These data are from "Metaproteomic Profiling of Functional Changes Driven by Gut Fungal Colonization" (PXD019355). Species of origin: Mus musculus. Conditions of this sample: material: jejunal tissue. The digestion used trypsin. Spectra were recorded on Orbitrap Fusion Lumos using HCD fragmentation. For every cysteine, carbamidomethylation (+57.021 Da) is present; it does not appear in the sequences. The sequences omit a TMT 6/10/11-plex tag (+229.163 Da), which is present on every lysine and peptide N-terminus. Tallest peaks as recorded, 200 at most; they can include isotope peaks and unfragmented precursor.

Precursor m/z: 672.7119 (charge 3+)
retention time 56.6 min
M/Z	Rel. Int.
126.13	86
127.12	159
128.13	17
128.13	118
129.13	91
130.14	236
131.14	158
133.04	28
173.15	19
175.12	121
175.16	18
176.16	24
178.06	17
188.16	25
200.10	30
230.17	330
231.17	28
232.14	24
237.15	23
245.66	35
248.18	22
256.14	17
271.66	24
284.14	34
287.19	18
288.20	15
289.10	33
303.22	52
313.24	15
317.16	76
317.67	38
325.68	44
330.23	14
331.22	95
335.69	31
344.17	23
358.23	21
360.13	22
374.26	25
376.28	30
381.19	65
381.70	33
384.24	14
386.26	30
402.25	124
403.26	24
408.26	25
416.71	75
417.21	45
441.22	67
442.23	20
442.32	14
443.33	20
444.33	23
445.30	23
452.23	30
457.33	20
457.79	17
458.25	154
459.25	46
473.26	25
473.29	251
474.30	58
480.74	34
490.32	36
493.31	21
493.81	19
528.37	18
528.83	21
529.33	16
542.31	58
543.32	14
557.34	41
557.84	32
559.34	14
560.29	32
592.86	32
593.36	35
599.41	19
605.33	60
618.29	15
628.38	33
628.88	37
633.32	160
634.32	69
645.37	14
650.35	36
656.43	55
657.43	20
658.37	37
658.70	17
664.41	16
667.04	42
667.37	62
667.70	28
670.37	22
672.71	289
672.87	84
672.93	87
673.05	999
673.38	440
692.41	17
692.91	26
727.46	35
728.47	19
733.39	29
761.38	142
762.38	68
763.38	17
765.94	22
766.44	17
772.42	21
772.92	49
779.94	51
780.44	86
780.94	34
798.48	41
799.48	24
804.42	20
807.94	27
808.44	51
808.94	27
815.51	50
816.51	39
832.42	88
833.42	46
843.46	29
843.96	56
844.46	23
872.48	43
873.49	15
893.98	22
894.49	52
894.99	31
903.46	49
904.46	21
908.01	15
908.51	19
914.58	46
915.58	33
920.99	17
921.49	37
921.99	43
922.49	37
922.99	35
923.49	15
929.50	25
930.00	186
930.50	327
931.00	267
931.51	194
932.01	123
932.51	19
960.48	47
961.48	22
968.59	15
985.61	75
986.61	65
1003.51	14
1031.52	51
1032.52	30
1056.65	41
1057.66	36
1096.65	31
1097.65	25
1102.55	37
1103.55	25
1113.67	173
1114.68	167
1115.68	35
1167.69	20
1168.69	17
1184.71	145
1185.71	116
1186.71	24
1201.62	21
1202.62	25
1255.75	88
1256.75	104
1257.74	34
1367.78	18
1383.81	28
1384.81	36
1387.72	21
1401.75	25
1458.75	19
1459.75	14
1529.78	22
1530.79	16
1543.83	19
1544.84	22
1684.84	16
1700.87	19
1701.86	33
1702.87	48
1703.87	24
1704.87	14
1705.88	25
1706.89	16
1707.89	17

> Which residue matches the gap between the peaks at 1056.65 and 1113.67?
For a gap of 57.02, the match is glycine (G), with residue mass 57.02.

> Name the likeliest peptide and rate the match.
  TAACQAAGAAVKPWR, probability 0.99

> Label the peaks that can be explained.
175.12	y1
458.25	y3
815.51	y4
408.26	y4^2
914.58	y5
457.79	y5^2
985.61	y6
493.31	y6^2
1056.65	y7
528.83	y7^2
1113.67	y8
557.34	y8^2
1184.71	y9
592.86	y9^2
1255.75	y10
628.38	y10^2
1383.81	y11
692.41	y11^2
1543.83	y12
772.42	y12^2
807.94	y13^2
843.46	y14^2
331.22	b1
402.25	b2
473.29	b3
633.32	b4
761.38	b5
832.42	b6
903.46	b7
960.48	b8
1031.52	b9
1102.55	b10
1201.62	b11
779.94	b12^2
344.17	y2-17
441.22	y3-17
798.48	y4-17
968.59	y6-17
1096.65	y8-17
1167.69	y9-17
384.24	b2-18
303.22	a1
374.26	a2
445.30	a3
605.33	a4
733.39	a5
804.42	a6
1003.51	a9
667.04	precursor-17^3
672.71	precursor^3
200.10	int QA
256.14	int PW-28
284.14	int PW
289.10	int CQ
360.13	int ACQ
457.33	int VK
528.37	int AVK
599.41	int AAVK
133.04	immonium C(cam)
230.17	intact tag
126.13	tag reporter
127.12	tag reporter
128.13	tag reporter
128.13	tag reporter
129.13	tag reporter
130.14	tag reporter
131.14	tag reporter
231.17	intact tag isotope
403.26	b2 isotope
442.23	y3-17 isotope
459.25	y3 isotope
474.30	b3 isotope
493.81	y6^2 isotope
529.33	y7^2 isotope
557.84	y8^2 isotope
593.36	y9^2 isotope
628.88	y10^2 isotope
634.32	b4 isotope
667.37	precursor-17^3 isotope
667.70	precursor-17^3 2nd isotope
692.91	y11^2 isotope
762.38	b5 isotope
763.38	b5 2nd isotope
780.44	b12^2 isotope
780.94	b12^2 2nd isotope
799.48	y4-17 isotope
808.44	y13^2 isotope
808.94	y13^2 2nd isotope
816.51	y4 isotope
833.42	b6 isotope
843.96	y14^2 isotope
844.46	y14^2 2nd isotope
904.46	b7 isotope
915.58	y5 isotope
961.48	b8 isotope
986.61	y6 isotope
1032.52	b9 isotope
1057.66	y7 isotope
1097.65	y8-17 isotope
1103.55	b10 isotope
1114.68	y8 isotope
1115.68	y8 2nd isotope
1168.69	y9-17 isotope
1185.71	y9 isotope
1186.71	y9 2nd isotope
1202.62	b11 isotope
1256.75	y10 isotope
1257.74	y10 2nd isotope
1384.81	y11 isotope
1544.84	y12 isotope

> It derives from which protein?
Mucin-2 (Fcgbp, E9Q9C6), residues 2276 to 2290 (not unique: other genes encoding it, 1).

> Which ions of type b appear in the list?
b1, b2, b3, b4, b5, b6, b7, b8, b9, b10, b11 and b12.